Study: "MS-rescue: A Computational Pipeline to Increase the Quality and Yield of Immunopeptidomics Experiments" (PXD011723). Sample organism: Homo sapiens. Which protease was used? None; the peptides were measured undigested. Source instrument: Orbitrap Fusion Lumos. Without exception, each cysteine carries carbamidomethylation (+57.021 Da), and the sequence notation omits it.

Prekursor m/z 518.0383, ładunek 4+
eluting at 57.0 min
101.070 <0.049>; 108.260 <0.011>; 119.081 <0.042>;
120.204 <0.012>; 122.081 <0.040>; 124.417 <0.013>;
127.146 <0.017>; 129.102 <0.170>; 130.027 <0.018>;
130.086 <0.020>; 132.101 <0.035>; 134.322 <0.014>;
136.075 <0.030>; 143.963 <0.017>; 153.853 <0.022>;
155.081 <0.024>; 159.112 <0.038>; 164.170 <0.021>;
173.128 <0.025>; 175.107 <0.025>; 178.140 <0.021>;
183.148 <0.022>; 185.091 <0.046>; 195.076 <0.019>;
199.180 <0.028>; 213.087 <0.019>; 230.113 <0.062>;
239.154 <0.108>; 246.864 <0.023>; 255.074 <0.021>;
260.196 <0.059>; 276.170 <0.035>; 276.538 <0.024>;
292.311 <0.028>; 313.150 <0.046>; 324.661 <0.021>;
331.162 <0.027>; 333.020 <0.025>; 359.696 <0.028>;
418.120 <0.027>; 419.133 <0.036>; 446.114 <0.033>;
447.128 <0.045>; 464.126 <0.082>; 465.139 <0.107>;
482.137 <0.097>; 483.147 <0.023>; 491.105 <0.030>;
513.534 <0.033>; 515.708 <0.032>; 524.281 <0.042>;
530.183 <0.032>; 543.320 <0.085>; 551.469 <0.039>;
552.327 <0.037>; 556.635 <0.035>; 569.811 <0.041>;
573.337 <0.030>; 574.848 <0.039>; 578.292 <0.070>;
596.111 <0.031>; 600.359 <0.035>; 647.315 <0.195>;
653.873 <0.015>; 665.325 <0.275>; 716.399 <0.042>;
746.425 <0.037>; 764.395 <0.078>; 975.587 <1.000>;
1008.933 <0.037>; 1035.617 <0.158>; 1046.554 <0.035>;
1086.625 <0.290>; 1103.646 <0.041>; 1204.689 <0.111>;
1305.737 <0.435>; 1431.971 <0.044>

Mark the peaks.
132.101 y1, 260.196 y2, 975.587 y8, 1103.646 y9, 552.327 y9^2, 1204.689 y10, 1305.737 y11, 746.425 y13^2, 276.170 b2, 578.292 b6, 665.325 b7, 764.395 b8, 1086.625 y9-NH3, 543.320 y9-H2O^2, 647.315 b7-H2O, 513.534 p-H2O^4, 230.113 int. TQ, 313.150 int. TTQ-H2O, 331.162 int. TTQ, 716.399 int. PTEFKI, 101.070 Q immonium

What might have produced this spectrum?
FKSSGASVTTQPTEFKIKL (very high)

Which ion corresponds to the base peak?
You are looking at y8 at m/z 975.587, which corresponds to the last 8 residues (PTEFKIKL), charge 1+.

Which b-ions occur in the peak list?
b2, b6, b7 and b8.

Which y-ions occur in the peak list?
y1, y2, y8, y9, y10, y11 and y13.